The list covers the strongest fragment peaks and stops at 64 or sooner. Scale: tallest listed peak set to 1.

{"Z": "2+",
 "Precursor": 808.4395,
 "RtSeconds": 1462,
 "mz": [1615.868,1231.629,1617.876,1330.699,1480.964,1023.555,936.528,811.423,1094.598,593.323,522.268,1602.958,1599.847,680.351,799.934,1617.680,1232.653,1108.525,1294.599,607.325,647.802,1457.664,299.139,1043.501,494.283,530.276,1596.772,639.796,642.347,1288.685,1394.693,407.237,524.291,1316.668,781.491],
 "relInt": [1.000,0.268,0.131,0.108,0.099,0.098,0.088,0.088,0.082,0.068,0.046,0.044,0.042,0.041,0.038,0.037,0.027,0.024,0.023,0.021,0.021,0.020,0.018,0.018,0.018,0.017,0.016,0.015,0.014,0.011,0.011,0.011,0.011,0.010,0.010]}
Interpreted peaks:
y8	936.528
y9 +S	1023.555
y10 +A	1094.598
y12 +VH	1330.699
b5	593.323
b6 +S	680.351
b9 +PEH	1043.501
y11-H2O++	607.325
p-NH3++	799.934
p	1615.868
Ranking:
1. VWVHASPEHVVVTR (prob. 0.85)
Mods: none
Formula: C74H114N22O19
Theoretical neutral mass: 1614.8631 Da
Share of listed intensity explained: 60%
Bond coverage: 5 of 13
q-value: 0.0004
Taxon: Homo sapiens
Peptide ends: one end was not made by the enzyme
Order taken from the database: V1-W2, V3-H4, P7-H9, V10-R14

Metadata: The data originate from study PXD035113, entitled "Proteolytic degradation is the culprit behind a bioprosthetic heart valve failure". Species: Homo sapiens. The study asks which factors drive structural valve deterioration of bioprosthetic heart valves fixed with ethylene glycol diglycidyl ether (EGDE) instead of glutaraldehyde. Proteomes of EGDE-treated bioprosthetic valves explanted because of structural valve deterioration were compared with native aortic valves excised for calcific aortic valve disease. Proteins were cut into peptides with trypsin. MS/MS acquired on maXis.